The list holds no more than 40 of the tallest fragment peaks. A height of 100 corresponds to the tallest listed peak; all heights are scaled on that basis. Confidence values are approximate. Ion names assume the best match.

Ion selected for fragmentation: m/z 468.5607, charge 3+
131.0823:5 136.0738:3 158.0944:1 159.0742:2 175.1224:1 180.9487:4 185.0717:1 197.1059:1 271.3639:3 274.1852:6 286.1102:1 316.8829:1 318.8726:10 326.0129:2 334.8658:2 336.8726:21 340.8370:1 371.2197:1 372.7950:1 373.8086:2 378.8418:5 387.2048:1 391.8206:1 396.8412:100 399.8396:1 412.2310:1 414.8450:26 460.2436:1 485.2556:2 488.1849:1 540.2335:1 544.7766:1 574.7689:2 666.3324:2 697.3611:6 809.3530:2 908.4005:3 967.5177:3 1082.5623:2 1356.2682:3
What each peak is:
131.08  a2
158.09  y1-NH3
159.07  b2
175.12  y1
274.19  y2
460.24  y4
697.36  y7-CH4SO
Rank 1: SAVDNRPGM(ox)GEVR
Reliability: highly likely, 90%
Modified residues: oxidation on M9
Calculated monoisotopic mass: 1402.6623 Da
Error: -1.5 ppm
Bond coverage: 4 of 12
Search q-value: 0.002
Species: Corynebacterium glutamicum

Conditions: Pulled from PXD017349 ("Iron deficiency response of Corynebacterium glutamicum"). The analysed material came from Corynebacterium glutamicum ATCC 13032. Conditions of this sample: strain: ATCC 13032; genotype: wild type; material: cells; medium: glucose minimal medium; time: late exponential phase; treatment: regular iron; dose: 36 µM iron. Protease: trypsin. Acquisition instrument: TripleTOF 6600.